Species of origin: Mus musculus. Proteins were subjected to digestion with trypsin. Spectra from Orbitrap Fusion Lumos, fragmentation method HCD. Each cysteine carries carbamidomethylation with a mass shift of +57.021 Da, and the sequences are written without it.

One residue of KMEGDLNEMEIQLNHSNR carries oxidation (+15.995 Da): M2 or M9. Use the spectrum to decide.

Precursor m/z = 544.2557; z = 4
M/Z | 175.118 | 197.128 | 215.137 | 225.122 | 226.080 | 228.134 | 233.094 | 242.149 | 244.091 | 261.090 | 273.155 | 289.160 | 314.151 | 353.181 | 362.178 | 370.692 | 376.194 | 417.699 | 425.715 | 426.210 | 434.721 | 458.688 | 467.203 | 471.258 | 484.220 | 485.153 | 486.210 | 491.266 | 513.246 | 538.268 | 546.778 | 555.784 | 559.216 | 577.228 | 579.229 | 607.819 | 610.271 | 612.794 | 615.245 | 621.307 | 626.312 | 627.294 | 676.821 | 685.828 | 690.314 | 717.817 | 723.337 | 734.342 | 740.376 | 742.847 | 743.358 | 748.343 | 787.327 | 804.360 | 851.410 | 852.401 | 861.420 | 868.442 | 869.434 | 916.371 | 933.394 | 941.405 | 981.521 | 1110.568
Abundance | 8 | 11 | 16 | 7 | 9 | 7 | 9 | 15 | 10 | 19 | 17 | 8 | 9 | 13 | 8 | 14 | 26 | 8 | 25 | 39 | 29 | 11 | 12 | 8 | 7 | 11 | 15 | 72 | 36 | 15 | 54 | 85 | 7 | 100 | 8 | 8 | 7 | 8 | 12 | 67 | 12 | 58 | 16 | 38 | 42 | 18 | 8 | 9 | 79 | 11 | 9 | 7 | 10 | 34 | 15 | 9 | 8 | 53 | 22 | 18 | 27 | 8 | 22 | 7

site: M2 | peptide: KM(+15.99)EGDLNEMEIQLNHSNR. The ions b5 at 577.228, y10++ at 621.307 and b6 at 690.314 fit M2 and not M9.

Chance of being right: 99%
Peak annotations: 175.12 is y1 | 226.08 is int. NE-H2O | 228.13 is int. LN | 233.09 is int. EM-CO | 242.15 is int. IQ | 244.09 is int. NE | 261.09 is int. EM | 289.16 is y2 | 314.15 is y5++ | 362.18 is y6-NH3++ | 370.69 is y6++ | 376.19 is y3 | 425.72 is y7-H2O++ | 426.21 is y7-NH3++ | 434.72 is y7++ | 458.69 is b8-NH3++ | 467.20 is b8++ | 491.27 is y8++ | 513.25 is y4 | 546.78 is y9-H2O++ | 555.78 is y9++ | 559.22 is b5-H2O | 577.23 is b5 | 610.27 is y5-NH3 | 612.79 is y10-NH3++ | 621.31 is y10++ | 626.31 is b6-CH4SO | 627.29 is y5 | 676.82 is y11-H2O++ | 685.83 is y11++ | 690.31 is b6 | 717.82 is b12++ | 734.34 is y12-NH3++ | 740.38 is y6 | 742.85 is y12++ | 787.33 is b7-NH3 | 804.36 is b7 | 851.41 is y7-NH3 | 868.44 is y7 | 916.37 is b8-NH3 | 933.39 is b8 | 941.41 is y16-NH3++ | 981.52 is y8 | 1110.57 is y9